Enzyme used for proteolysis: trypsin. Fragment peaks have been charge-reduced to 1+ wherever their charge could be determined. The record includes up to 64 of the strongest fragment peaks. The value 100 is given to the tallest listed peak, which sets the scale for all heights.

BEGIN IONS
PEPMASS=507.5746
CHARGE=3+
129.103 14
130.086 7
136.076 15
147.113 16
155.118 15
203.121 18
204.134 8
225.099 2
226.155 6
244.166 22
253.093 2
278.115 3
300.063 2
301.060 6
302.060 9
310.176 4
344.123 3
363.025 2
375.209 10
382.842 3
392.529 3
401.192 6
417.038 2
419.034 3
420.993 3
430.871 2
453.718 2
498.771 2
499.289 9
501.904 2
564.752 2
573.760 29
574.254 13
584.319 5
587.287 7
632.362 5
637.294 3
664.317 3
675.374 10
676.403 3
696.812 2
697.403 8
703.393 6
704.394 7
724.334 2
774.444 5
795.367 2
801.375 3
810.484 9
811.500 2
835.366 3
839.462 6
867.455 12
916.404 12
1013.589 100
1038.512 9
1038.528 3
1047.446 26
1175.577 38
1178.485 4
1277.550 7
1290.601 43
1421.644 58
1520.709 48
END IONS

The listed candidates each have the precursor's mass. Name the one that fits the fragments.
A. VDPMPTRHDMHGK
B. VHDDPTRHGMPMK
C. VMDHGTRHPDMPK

Candidate C: VMDHGTRHPDMPK. Tally of matched b and y ions: 4 for A, 4 for B and 10 for C.

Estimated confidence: 0.99
Peak identities: y1-H2O (129.103); y1-NH3 (130.086); y1 (147.113); a2 (203.121); internal-DH-CO (225.099); y2-H2O (226.155); y2 (244.166); internal-DH (253.093); y3 (375.209); y10^3 (392.529); y11^3 (430.871); precursor-NH3^3 (501.904); b10-H2O^2 (564.752); b10^2 (573.760); y5 (587.287); y11-NH3^2 (637.294); y9 (1038.512); y10 (1175.577); b11 (1277.550); y11 (1290.601); y12 (1421.644); precursor (1520.709)